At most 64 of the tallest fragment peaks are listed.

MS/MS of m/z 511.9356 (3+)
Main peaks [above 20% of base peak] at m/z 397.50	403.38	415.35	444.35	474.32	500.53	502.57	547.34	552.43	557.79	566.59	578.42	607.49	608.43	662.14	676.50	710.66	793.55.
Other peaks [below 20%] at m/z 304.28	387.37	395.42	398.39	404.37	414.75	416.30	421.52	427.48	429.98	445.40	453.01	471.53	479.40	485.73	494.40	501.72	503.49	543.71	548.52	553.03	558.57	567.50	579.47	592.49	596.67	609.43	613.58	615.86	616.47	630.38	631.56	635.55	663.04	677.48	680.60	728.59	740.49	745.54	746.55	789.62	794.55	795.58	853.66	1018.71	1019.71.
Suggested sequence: KFDGVELDNIVER
Certainty: very strong
Modifications: none | Elemental formula: C67H108N18O23 | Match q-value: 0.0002
Fragment ions: 304.28 (y2) | 395.42 (b7(2+)) | 403.38 (y3) | 404.37 (y3 isotope) | 429.98 (y7(2+)) | 453.01 (b8(2+)) | 494.40 (y8(2+)) | 547.34 (b5) | 548.52 (b5 isotope) | 566.59 (b10(2+)) | 613.58 (y5-NH3) | 615.86 (b11(2+)) | 630.38 (y5) | 631.56 (y5 isotope) | 676.50 (b6) | 677.48 (b6 isotope) | 680.60 (b12(2+)) | 745.54 (y6) | 746.55 (y6 isotope) | 789.62 (b7) | 1018.71 (b9) | 1019.71 (b9 isotope)

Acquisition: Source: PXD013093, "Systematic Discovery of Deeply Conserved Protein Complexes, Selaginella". Organism: Selaginella moellendorffii. Native extract in Tris/NaCl/NP40 buffer; SEC or triple-column ion exchange (PolyWax, PolyWax, PolyCAT) HPLC fractionation; SP3 or ultrafiltration buffer exchange, reduction/alkylation, trypsin digest, C18 desalting; 75 min data-dependent LC-MS/MS on Orbitrap Fusion/Lumos. The sample: run type: fraction series; material: green tissue; extract: native protein extract, size exclusion chromatography; fraction: SEC fraction 23. Digestion protease: trypsin. Mass spectrometer used: Orbitrap Fusion Lumos. Fragments were measured at unit resolution, so match them within 0.5 m/z.